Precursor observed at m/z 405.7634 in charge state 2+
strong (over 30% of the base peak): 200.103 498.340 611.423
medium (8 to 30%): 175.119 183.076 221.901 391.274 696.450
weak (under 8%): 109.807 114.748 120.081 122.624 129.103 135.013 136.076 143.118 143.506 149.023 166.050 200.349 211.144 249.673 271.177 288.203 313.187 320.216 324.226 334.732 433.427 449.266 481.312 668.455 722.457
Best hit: AQIPILR
Certainty: low
Close rivals: none
Precursor neutral mass: 809.512 Da
Marked peaks:
| m/z | ion |
|---|---|
| 498.340 | y4 |
| 200.103 | b2 |
| 611.423 | y5 |
| 183.076 | b2-NH3 |
| 175.119 | y1 |
| 249.673 | y4 2+ |
| 722.457 | y6-NH3 |
| 481.312 | y4-NH3 |
| 324.226 | internal-IPI |
| 271.177 | y2-NH3 |
| 313.187 | b3 |
| 211.144 | internal-IP |
| 288.203 | y2 |

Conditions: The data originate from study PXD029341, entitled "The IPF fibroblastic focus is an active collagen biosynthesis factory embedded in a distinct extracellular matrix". Sampled organism(s): Homo sapiens. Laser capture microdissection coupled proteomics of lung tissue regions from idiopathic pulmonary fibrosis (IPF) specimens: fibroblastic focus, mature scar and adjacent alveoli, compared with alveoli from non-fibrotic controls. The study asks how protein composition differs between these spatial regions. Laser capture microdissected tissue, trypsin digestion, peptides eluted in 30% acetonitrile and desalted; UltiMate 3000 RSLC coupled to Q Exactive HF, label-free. Experimental condition: material: lung tissue, laser capture microdissected; clinical group: idiopathic pulmonary fibrosis. Protease used: trypsin. MS2 spectra: HCD, acquired on Q Exactive HF.